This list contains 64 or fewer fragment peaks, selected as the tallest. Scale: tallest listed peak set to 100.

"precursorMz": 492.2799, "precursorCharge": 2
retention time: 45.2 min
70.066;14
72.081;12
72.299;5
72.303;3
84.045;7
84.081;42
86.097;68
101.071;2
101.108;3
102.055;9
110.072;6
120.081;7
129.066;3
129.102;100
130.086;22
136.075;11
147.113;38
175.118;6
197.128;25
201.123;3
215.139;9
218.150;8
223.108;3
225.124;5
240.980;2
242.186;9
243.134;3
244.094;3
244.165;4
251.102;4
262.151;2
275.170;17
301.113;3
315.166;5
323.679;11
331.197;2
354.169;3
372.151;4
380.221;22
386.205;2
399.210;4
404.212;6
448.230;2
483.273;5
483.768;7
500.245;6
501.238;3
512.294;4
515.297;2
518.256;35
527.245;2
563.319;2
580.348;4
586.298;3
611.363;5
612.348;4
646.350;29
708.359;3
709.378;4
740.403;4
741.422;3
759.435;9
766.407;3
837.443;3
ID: (pyro)-QILKNEGAK
Estimated confidence: high, 99%
PTMs: cyclisation to pyroglutamate on the N-terminus
Explained intensity: 79%
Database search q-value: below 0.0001
Neutral mass: 982.545 Da
Order not shown by the fragments: Q1-I2
Labelled peaks: 84.05 (a1), 84.08 (immonium K-17), 86.10 (immonium L/I), 101.07 (immonium Q), 101.11 (immonium K), 102.06 (immonium E), 129.07 (int. GA), 129.10 (y1-18), 130.09 (y1-17), 147.11 (y1), 197.13 (a2), 201.12 (y2-17), 218.15 (y2), 225.12 (b2), 242.19 (int. LK), 244.09 (int. NE), 275.17 (y3), 301.11 (int. NEG), 315.17 (y6-17^2), 323.68 (y6^2), 372.15 (int. NEGA), 380.22 (y7^2), 386.21 (y4-18), 404.21 (y4), 483.27 (prec-18^2), 483.77 (prec-17^2), 500.25 (y5-18), 518.26 (y5), 563.32 (b5-17), 580.35 (b5), 646.35 (y6), 741.42 (y7-18), 759.44 (y7), 766.41 (b7), 837.44 (b8)

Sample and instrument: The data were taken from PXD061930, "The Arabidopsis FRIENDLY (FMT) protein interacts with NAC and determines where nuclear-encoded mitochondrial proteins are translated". Source organism: Arabidopsis thaliana. Conditions of this sample: material: seedlings; time: 8 days growth, 6 h biotin labelling; medium: liquid medium; extract: streptavidin-purified biotinylated proteins, on-bead trypsin digest. Protease used: trypsin. Data were collected on Q Exactive Plus.